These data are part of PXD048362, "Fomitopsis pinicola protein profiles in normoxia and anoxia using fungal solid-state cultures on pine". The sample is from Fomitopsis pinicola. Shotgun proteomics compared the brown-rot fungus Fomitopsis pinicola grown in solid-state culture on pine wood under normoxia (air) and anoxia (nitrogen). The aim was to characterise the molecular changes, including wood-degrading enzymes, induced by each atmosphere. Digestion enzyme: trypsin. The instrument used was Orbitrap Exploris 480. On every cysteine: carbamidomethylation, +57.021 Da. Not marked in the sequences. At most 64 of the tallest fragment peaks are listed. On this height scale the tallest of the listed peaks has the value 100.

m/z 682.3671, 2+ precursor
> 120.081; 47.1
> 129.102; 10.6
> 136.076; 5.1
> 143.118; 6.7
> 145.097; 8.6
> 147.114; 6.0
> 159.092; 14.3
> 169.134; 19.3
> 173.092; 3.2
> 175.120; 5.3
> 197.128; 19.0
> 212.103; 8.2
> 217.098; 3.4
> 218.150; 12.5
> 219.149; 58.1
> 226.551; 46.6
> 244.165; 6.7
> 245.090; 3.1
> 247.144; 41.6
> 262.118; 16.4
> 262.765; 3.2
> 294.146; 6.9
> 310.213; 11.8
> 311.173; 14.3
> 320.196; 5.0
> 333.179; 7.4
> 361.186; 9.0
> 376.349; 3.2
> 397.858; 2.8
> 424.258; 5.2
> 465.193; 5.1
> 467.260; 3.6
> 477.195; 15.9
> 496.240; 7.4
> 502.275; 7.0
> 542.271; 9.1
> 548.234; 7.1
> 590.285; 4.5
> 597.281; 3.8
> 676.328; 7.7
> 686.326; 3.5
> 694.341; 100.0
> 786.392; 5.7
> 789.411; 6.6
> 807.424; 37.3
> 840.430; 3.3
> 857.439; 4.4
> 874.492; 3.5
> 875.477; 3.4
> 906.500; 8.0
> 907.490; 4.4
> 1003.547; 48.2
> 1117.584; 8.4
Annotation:
| m/z | ion |
|---|---|
| 147.114 | y1 |
| 218.150 | y2 |
| 333.179 | y3 |
| 496.240 | y4 |
| 597.281 | y5 |
| 694.341 | y6 |
| 807.424 | y7 |
| 906.500 | y8 |
| 1003.547 | y9 |
| 502.275 | y9++ |
| 1117.584 | y10 |
| 247.144 | b2 |
| 361.186 | b3 |
| 129.102 | y1-H2O |
| 676.328 | y6-H2O |
| 789.411 | y7-H2O |
| 219.149 | a2 |
| 169.134 | internal PV-CO |
| 197.128 | internal PV |
| 212.103 | internal NP |
| 262.118 | internal FN |
| 310.213 | internal PVL |
| 311.173 | internal NPV |
| 424.258 | internal NPVL |
| 477.195 | internal PTYD |
| 548.234 | internal PTYDA |
| 120.081 | immonium F |
| 136.076 | immonium Y |
Top candidate: VFNPVLPTYDAK (0.99)
PTMs: none
Error: +0.9 ppm
Cleavages seen: 10 of 11
Neutral mass: 1362.720 Da
Order not fixed by the main ion series: V1-F2